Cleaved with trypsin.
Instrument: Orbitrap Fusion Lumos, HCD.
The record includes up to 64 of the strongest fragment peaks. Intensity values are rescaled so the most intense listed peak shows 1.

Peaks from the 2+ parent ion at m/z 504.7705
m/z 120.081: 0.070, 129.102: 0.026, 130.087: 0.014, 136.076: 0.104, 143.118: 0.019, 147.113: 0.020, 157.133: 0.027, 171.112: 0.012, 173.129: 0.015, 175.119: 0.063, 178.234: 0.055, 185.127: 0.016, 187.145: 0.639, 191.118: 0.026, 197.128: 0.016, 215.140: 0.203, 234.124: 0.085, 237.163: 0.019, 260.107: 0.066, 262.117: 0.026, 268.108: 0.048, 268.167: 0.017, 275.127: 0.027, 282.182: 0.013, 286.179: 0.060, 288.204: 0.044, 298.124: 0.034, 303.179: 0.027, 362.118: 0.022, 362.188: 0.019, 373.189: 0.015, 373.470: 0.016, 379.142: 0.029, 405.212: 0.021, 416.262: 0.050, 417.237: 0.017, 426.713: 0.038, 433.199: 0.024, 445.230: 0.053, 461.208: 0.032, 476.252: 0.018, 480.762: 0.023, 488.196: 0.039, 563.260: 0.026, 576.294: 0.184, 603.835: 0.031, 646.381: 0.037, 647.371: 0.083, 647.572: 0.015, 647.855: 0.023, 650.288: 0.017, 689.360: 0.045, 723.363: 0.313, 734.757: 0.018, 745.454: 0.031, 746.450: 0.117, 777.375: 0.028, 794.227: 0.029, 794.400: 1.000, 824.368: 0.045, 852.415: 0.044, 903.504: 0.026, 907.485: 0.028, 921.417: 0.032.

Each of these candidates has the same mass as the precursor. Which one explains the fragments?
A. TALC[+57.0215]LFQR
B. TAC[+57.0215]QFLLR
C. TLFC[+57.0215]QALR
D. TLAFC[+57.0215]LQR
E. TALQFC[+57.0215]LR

Candidate D: TLAFC[+57.0215]LQR. Matched fragment ions of the b and y series: 6 for A, 3 for B, 6 for C, 10 for D and 6 for E.

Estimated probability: 0.99
Marked peaks: imm(F) 120.081, int. LA-CO 157.133, y1 175.119, int. LA 185.127, a2 187.145, b2-H2O 197.128, b2 215.140, b3-H2O 268.167, b3 286.179, y2 303.179, y5(2+) 362.188, int. AFC[+57.0215] 379.142, y3 416.262, y4 576.294, y5 723.363, y6-NH3 777.375, y6 794.400, y7 907.485